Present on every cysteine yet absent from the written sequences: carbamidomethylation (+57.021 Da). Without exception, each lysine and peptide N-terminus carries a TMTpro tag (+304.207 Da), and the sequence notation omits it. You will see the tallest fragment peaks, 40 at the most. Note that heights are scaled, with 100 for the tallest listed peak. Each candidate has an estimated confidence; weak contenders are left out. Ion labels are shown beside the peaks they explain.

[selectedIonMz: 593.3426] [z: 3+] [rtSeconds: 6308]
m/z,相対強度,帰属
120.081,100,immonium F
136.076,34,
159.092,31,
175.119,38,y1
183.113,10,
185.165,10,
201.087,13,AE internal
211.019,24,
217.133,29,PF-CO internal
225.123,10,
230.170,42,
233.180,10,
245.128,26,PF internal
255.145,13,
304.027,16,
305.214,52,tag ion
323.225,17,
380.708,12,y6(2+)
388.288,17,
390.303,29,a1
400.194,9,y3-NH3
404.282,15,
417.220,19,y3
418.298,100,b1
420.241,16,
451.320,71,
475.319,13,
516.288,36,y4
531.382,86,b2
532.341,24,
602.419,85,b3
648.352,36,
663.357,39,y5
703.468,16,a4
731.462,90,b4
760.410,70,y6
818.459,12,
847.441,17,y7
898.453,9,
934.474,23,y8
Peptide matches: {"LLAELSSPFVNQR": "99%"}
Molecular formula: C74[13C]7H133N19[15N]2O23
Precursor mass error: +0.1 ppm
Explained intensity: 67%
Cleavages seen: 11 of 12
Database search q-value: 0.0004
Observed mass: 1777.006 Da

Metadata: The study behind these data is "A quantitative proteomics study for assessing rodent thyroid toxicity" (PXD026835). Organism(s): Rattus norvegicus. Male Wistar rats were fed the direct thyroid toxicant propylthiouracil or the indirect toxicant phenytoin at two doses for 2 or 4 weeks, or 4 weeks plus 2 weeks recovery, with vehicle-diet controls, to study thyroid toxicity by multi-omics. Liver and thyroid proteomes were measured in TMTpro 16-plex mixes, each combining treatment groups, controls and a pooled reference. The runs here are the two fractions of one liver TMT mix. Conditions of this sample: strain: Wistar (RjHan:WI), male; material: liver; fraction: 1. The proteins had been digested by trypsin. Instrument: Q Exactive HF; fragmentation: HCD.